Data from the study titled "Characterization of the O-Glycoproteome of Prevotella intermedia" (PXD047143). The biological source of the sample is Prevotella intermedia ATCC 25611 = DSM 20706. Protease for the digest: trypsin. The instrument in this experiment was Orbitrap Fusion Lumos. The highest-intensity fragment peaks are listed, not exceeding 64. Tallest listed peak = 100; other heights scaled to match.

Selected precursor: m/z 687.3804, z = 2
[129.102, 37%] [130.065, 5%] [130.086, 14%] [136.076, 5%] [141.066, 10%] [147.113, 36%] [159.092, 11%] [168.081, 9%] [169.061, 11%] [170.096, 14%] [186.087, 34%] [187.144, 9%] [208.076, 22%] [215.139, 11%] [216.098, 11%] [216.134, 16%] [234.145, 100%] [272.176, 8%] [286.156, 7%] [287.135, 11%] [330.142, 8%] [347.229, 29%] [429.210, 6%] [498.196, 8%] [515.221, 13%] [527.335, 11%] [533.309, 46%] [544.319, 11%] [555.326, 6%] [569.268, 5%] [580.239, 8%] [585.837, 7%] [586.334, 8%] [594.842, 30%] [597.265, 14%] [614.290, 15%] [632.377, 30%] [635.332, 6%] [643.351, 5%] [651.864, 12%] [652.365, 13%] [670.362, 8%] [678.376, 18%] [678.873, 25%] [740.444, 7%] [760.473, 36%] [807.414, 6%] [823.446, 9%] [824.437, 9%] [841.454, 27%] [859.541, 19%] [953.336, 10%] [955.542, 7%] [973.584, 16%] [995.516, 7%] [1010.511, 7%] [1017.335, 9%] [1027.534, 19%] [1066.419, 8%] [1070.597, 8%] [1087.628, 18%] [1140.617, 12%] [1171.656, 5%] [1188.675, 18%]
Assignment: ANTNNVKVWISK
Estimated confidence: almost certain
Modifications: none | Formula: C61H100N18O18 | Calculated mass: 1372.7463 Da | Precursor error: -0.0 ppm | Intensity explained: 81% | Bonds covered: 11 of 11 | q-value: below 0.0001
Peak annotations: y(1)-18 129.102, y(1)-17 130.086, y(1) 147.113, imm. W 159.092, b(2)-17 169.061, b(2) 186.087, NT internal 216.098, y(2)-18 216.134, y(2) 234.145, VW internal 286.156, b(3) 287.135, NTN internal 330.142, y(3) 347.229, TNNV internal 429.210, b(5)-17 498.196, b(5) 515.221, KVWI internal 527.335, y(4) 533.309, y(9)(2+) 544.319, y(10)-18(2+) 585.837, y(10)-18(2+) 13C 586.334, y(10)(2+) 594.842, b(6)-17 597.265, b(6) 614.290, y(5) 632.377, y(11)-17(2+) 643.351, y(11)(2+) 651.864, y(11)(2+) 13C 652.365, parent-18(2+) 678.376, parent-17(2+) 678.873, y(6) 760.473, b(8)-18 823.446, b(8) 841.454, y(7) 859.541, y(8) 973.584, b(9)-17 1010.511, b(9) 1027.534, y(9)-17 1070.597, y(9) 1087.628, b(10) 1140.617, y(10)-17 1171.656, y(10) 1188.675